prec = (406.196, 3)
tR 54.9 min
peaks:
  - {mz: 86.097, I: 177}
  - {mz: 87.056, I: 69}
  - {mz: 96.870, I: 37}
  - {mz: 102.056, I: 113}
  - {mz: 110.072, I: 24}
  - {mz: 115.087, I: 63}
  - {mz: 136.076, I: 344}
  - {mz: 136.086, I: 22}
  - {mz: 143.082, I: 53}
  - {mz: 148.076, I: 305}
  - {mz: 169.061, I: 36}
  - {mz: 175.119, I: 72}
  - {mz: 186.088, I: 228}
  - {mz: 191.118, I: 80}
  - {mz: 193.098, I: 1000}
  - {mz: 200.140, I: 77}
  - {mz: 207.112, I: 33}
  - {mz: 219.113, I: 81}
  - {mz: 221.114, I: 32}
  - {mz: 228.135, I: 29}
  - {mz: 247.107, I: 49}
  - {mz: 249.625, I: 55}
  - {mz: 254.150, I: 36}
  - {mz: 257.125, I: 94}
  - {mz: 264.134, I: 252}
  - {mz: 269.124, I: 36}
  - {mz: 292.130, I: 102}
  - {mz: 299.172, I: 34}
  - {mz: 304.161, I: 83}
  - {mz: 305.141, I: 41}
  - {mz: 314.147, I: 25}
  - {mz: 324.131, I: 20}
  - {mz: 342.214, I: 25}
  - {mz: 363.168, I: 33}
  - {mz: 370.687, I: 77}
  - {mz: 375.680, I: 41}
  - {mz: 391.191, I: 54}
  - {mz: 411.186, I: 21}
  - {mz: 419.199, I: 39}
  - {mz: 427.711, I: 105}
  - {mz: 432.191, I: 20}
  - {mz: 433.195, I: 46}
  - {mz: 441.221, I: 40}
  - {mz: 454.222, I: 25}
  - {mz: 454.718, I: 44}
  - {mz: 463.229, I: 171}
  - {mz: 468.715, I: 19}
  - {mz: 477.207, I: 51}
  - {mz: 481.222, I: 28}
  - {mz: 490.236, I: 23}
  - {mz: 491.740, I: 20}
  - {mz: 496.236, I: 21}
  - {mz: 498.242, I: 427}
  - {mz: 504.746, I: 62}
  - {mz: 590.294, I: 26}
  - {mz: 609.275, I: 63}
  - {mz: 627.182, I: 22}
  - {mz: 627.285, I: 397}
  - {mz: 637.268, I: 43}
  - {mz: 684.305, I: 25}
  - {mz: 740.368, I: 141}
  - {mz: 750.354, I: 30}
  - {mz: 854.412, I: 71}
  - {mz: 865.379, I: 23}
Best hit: (+57.02)-YAANIEGHER (75%)
Marked peaks: 86.097 is imm(L/I); 87.056 is imm(N); 102.056 is imm(E); 110.072 is imm(H); 115.087 is int AA-CO; 136.076 is imm(Y); 143.082 is int AA; 175.119 is y_1; 186.088 is int AN; 193.098 is a_1; 200.140 is int NI-CO; 221.114 is y_3 2+; 228.135 is int NI; 249.625 is y_4 2+; 257.125 is int AAN; 264.134 is a_2; 292.130 is b_2; 299.172 is int ANI; 304.161 is y_2; 305.141 is y_5-H2O 2+; 314.147 is y_5 2+; 324.131 is int EGH; 363.168 is b_3; 370.687 is y_6 2+; 419.199 is y_7-NH3 2+; 427.711 is y_7 2+; 441.221 is y_3; 454.222 is y_8-H2O 2+; 454.718 is y_8-NH3 2+; 463.229 is y_8 2+; 477.207 is b_4; 490.236 is y_9-NH3 2+; 498.242 is y_4; 590.294 is b_5; 609.275 is y_5-H2O; 627.285 is y_5; 740.368 is y_6; 854.412 is y_7

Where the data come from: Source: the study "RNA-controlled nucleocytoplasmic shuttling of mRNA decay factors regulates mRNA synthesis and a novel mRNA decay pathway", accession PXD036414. Organism(s): Saccharomyces cerevisiae. The sample: treatment: anti-FLAG pull-down (bait Xrn1-FLAG); extract: SDS-PAGE in-gel tryptic digest. Digestion protease: trypsin. Recorded with HCD fragmentation (instrument: Q Exactive).